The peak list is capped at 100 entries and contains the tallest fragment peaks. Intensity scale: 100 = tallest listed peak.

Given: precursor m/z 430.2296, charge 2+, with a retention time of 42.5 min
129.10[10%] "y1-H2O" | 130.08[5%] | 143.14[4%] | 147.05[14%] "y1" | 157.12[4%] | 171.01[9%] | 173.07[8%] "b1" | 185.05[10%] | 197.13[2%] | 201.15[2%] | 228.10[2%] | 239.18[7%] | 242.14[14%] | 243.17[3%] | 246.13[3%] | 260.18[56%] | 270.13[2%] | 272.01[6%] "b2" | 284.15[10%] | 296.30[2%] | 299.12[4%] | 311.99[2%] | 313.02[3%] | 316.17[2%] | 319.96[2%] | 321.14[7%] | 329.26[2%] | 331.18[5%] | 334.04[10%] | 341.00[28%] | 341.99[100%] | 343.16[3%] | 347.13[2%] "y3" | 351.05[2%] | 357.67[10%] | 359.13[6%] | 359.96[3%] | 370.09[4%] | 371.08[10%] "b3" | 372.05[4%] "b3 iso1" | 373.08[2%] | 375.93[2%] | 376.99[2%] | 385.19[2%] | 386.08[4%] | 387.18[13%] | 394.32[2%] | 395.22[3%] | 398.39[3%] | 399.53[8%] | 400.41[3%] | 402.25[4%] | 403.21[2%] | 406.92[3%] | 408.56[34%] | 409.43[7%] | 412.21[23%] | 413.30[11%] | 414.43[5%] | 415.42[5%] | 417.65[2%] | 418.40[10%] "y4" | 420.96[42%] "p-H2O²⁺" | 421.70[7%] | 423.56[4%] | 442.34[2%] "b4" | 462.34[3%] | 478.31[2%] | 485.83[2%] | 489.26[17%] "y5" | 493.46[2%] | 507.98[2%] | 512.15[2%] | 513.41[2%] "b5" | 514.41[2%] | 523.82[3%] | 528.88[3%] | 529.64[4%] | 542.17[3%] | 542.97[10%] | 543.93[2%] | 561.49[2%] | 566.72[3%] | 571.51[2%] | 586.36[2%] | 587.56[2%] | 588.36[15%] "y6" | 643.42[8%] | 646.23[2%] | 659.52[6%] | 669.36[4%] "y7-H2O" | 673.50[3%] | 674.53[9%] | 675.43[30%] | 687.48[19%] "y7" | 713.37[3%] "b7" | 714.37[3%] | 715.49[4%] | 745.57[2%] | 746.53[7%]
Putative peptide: (carb)-EVVAAAEK
Est. probability: 0.90
Mods: carbamylation on the N-terminus; Formula: C36H62N10O14; Calculated mass: 858.4447 Da; Precursor mass error: -0.1 ppm; Explained intensity: 22%; Protein's organism: Bacillus subtilis

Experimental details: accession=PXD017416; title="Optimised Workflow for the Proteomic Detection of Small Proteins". The sample analysed here came from Bacillus subtilis subsp. subtilis str. 168. Proteolysis was carried out with trypsin. Peptides were fragmented with CID. Low-resolution MS/MS; allow 0.5 m/z on fragment masses.